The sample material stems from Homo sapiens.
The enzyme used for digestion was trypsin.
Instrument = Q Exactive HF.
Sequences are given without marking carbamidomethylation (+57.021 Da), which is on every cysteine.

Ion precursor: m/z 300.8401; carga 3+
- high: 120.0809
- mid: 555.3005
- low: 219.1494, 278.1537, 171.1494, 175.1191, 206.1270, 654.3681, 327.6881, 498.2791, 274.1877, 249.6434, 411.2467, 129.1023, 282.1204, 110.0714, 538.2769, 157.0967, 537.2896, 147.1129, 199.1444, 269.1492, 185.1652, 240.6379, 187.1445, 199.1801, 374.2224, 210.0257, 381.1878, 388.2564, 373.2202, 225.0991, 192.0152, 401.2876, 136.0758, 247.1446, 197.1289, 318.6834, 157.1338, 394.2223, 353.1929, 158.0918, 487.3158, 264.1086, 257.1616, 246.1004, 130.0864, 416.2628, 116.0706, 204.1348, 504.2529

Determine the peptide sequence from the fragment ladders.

The precursor ion (m/z 300.8401, charge 3+) has a neutral mass of 899.498 Da.

In the y series, reading runs from the C-terminus and begins at water plus a proton (19.018):
y1 175.1191: +156.1013 = R
y2 274.1877: +99.0686 = V
y3 411.2467: +137.0590 = H
y4 498.2791: +87.0324 = S
y5 555.3005: +57.0214 = G
y6 654.3681: +99.0676 = V
How far from the last y ion to MH+? 246.14 = tentatively F + V, order unknown

These singly charged ions give only part of the sequence: [gap 246.14]VGSHVR.

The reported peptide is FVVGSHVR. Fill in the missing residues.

246.14 = FV (calculated 246.137)
The peptide's calculated mass is 899.498 Da.

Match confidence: 0.99
Annotation:
ion	m/z
H immonium	110.0714
F immonium	120.0809
internal VG-CO	129.1023
internal VG	157.0967
y_1-NH3	158.0918
internal VV-CO	171.1494
y_1	175.1191
internal VV	199.1444
y_3++	206.1270
a_2	219.1494
internal SH	225.0991
y_4-H2O++	240.6379
b_2	247.1446
y_4++	249.6434
y_2-NH3	257.1616
internal GSH-H2O	264.1086
y_5-H2O++	269.1492
y_2	274.1877
y_5++	278.1537
internal GSH	282.1204
y_6-H2O++	318.6834
y_6++	327.6881
internal VGSH	381.1878
y_3-NH3	394.2223
y_3	411.2467
y_4	498.2791
y_5-H2O	537.2896
y_5-NH3	538.2769
y_5	555.3005
y_6	654.3681